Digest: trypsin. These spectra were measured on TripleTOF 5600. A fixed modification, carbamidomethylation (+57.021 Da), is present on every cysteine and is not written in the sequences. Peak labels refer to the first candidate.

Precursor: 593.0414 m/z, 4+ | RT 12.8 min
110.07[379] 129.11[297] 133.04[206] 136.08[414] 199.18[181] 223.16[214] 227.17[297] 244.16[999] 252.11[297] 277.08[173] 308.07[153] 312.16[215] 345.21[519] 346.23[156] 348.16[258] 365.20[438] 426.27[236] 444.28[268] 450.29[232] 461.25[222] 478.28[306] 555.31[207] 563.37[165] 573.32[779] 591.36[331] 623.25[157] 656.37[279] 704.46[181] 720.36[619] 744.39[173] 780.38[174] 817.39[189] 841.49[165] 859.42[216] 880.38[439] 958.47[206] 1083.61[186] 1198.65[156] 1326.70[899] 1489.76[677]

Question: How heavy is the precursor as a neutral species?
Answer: Taking the proton mass 1.00728 off the m/z and then multiplying by 4 gives 2368.136 Da.

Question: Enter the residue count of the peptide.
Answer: The peptide is 19 residues long.

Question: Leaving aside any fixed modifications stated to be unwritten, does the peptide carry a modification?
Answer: Yes. On the peptide: oxidation on M14.

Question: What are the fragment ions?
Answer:
y2 +PK 244.16
y3 +T 345.21
y4 +V 444.28
y5 +E 573.32
y6 +M(+15.99) 720.36
y7 +C 880.38
b4 478.28
b5 +L 591.36
b6 +I 704.46
b7 +H 841.49
b9 +NQ 1083.61
b11 +NE 1326.70
b12 +Y 1489.76
y4-H2O 426.27
y5-H2O 555.31
b4-NH3 461.25
a2 199.18
int(NH) 252.11
int(CM(+15.99)) 308.07
imm(H) 110.07
imm(Y) 136.08

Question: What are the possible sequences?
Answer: ILNHLIHNQNEYCM(+15.99)EVTPK 99%